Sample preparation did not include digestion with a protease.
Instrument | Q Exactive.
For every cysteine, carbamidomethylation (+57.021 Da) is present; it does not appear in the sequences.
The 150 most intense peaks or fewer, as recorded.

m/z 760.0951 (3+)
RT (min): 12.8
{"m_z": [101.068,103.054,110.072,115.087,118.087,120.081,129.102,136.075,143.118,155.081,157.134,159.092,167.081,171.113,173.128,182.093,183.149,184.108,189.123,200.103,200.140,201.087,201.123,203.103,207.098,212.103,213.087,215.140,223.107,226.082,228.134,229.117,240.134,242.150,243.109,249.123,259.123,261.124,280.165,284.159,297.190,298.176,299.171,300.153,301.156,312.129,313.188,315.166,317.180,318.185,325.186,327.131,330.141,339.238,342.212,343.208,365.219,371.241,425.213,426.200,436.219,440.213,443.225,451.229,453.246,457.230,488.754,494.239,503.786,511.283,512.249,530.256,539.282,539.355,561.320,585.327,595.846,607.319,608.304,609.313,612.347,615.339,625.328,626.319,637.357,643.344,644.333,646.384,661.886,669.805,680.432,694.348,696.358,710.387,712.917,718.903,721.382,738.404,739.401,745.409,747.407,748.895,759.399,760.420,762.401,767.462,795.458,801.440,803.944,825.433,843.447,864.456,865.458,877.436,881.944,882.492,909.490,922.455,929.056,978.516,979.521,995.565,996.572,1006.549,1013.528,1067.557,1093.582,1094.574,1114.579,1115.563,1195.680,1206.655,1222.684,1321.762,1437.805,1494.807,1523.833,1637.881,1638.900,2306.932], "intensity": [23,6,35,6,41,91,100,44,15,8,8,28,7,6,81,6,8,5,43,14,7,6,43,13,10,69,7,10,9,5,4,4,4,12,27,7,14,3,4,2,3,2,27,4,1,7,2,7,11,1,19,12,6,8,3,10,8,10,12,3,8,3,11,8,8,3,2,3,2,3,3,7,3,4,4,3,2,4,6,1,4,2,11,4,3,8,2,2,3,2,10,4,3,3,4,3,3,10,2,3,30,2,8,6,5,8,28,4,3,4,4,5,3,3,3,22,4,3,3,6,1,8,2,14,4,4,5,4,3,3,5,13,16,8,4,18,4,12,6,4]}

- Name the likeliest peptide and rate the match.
  TVNQSLLSPLKLEVDPNIQAV - high, 99%

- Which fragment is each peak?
  118.09 -> y1; 189.12 -> y2; 317.18 -> y3; 201.12 -> b2; 315.17 -> b3; 443.23 -> b4; 530.26 -> b5; 643.34 -> b6; 843.45 -> b8; 171.11 -> y2-18; 299.17 -> y3-18; 300.15 -> y3-17; 425.21 -> b4-18; 426.20 -> b4-17; 512.25 -> b5-18; 625.33 -> b6-18; 626.32 -> b6-17; 738.40 -> b7-18; 825.43 -> b8-18; 173.13 -> a2; 280.17 -> int LSP-18; 298.18 -> int LSP; 312.13 -> int NQS-18; 313.19 -> int IQA; 325.19 -> int PNI; 327.13 -> int DPN; 330.14 -> int NQS; 339.24 -> int PLK; 440.21 -> int DPNI; 453.25 -> int PNIQ; 457.23 -> int LEVD; 680.43 -> int PLKLEV; 301.16 -> y3-17 13C; 318.19 -> y3 13C; 739.40 -> b7-18 13C

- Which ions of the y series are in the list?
  y1, y2 and y3.

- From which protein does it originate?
  Keratin, type II cytoskeletal 8 (Krt8, P11679), residues 73 to 93.

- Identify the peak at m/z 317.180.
  The peak at m/z 317.180 is y3: the last 3 residues (QAV), charge 1+.